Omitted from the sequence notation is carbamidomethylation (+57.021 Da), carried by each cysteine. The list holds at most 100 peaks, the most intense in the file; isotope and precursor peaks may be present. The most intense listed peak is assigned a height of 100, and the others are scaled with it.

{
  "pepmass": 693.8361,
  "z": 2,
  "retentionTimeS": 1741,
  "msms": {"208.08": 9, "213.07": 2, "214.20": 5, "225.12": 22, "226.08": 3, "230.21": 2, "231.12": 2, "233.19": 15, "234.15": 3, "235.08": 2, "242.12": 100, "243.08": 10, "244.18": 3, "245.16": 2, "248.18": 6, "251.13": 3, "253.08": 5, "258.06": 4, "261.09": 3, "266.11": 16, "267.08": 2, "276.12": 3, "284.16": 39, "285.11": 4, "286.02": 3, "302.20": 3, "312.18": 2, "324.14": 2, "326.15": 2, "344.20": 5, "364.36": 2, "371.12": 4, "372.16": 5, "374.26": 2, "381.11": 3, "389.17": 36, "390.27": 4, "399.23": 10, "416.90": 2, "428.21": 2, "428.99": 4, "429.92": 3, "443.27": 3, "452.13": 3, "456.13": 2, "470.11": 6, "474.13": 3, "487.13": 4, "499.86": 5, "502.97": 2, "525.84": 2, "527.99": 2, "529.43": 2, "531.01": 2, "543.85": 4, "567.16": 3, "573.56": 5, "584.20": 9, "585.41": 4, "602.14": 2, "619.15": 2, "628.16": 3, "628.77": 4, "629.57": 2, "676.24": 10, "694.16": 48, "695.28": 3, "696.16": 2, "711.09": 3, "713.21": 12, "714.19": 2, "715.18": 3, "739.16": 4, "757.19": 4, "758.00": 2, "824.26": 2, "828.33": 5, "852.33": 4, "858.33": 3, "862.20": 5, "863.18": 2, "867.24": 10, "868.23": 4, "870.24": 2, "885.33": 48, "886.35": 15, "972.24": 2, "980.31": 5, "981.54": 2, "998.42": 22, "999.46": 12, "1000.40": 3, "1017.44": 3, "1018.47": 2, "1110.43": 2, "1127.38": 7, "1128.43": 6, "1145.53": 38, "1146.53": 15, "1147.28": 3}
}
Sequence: LQFIGDENADHK, very strong
Modifications: none
Formula: C60H91N17O21
Calculated mass: 1385.6575 Da
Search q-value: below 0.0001
Observed mass: 1385.658 Da
Residues whose order the peaks leave open: L1-Q2, H11-K12
Interpreted peaks: 214.20 a2, 225.12 b2-NH3, 242.12 b2, 266.11 y2-H2O, 284.16 y2, 371.12 b3-H2O, 372.16 b3-NH3, 381.11 y3-H2O, 389.17 b3, 390.27 b3 isotope, 399.23 y3, 470.11 y4, 584.20 y5, 713.21 y6, 714.19 y6 isotope, 828.33 y7, 867.24 y8-H2O, 885.33 y8, 886.35 y8 isotope, 998.42 y9, 999.46 y9 isotope, 1145.53 y10, 1146.53 y10 isotope

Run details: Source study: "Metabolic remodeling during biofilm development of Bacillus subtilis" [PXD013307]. The sample was taken from Bacillus subtilis subsp. subtilis NCIB 3610 = ATCC 6051 = DSM 10. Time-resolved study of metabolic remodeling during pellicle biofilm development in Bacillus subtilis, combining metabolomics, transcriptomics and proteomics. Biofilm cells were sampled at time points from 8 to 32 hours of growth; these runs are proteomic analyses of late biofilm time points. Sample conditions: strain: NCIB 3610; material: pellicle biofilm cells; time: 32 h. The proteins underwent trypsin digestion. Fragmentation was done with HCD. The fragment scans are low resolution (about ±0.5 m/z).